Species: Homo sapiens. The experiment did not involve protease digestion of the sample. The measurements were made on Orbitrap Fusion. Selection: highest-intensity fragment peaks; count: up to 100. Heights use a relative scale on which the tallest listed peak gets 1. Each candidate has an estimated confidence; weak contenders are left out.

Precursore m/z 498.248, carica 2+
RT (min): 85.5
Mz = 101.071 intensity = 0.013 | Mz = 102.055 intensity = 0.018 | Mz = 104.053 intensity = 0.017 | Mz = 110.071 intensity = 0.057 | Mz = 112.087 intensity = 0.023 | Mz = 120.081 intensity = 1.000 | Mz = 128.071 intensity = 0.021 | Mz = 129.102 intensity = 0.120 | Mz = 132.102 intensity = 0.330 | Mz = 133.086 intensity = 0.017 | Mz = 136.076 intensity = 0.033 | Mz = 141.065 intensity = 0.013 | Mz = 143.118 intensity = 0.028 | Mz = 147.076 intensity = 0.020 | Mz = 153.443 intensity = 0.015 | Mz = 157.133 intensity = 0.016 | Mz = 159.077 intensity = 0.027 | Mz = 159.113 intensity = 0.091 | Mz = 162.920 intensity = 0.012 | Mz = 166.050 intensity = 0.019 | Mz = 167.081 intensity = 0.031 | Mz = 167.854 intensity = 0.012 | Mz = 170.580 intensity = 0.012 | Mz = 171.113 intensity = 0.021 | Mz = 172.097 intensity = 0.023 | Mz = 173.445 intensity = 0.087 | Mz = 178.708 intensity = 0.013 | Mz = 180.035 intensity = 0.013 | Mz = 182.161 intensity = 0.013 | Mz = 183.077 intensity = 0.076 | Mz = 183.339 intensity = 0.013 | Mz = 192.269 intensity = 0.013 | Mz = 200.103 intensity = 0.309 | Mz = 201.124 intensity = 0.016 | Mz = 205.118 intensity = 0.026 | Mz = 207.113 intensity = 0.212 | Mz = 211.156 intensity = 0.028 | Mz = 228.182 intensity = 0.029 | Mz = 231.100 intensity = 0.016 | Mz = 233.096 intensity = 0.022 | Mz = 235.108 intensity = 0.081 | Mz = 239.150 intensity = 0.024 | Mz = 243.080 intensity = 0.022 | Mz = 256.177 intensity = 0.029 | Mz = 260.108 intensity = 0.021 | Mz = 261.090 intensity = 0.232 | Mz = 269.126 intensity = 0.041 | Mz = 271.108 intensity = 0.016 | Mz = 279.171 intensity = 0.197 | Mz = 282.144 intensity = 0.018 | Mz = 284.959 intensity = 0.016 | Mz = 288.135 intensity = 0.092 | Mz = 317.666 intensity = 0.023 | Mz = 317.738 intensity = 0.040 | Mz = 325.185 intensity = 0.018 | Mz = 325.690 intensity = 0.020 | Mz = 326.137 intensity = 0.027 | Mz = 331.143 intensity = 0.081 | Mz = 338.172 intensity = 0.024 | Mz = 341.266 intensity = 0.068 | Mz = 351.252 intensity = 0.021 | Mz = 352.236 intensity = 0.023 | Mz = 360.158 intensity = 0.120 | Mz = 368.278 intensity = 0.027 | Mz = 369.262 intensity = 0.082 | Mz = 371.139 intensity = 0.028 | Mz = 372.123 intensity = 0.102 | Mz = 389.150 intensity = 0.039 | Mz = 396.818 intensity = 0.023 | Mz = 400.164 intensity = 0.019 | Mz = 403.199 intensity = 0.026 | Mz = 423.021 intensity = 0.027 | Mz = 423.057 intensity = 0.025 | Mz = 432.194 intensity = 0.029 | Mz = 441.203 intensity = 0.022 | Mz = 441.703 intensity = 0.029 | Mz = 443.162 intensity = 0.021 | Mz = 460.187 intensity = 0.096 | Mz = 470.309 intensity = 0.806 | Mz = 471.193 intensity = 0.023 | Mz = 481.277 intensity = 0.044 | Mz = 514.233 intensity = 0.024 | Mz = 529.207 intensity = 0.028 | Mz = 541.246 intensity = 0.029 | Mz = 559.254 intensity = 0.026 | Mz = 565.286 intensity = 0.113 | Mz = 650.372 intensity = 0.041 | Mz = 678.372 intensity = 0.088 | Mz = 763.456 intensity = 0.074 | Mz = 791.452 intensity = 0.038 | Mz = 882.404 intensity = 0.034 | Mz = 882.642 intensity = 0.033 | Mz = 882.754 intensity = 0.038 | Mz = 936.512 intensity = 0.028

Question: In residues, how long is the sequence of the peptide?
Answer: Residues: 9.

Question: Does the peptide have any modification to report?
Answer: No.

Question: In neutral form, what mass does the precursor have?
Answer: 994.481 Da; that is (m/z − 1.00728) times 2.

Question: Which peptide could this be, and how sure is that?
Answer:
#1 AQMEVASFL | 0.99

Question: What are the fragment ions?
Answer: imm(Q) 101.071 | imm(E) 102.055 | imm(M) 104.053 | imm(F) 120.081 | y1 132.102 | b2-17 183.077 | b2 200.103 | y2 279.171 | b3 331.143 | int. MEV 360.158 | int. QME-18 371.139 | int. QME 389.150 | a4 432.194 | b4-17 443.162 | b4 460.187 | b5-18 541.246 | b5 559.254

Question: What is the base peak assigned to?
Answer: m/z 120.081, ion imm(F), the immonium ion of phenylalanine.

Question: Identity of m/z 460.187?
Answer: That's b4 at m/z 460.187, in other words the first 4 residues (AQME), charge 1+.

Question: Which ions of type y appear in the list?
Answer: y1 and y2.

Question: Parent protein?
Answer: Cell division cycle protein 20 homolog (CDC20, Q12834), residues 86 to 94.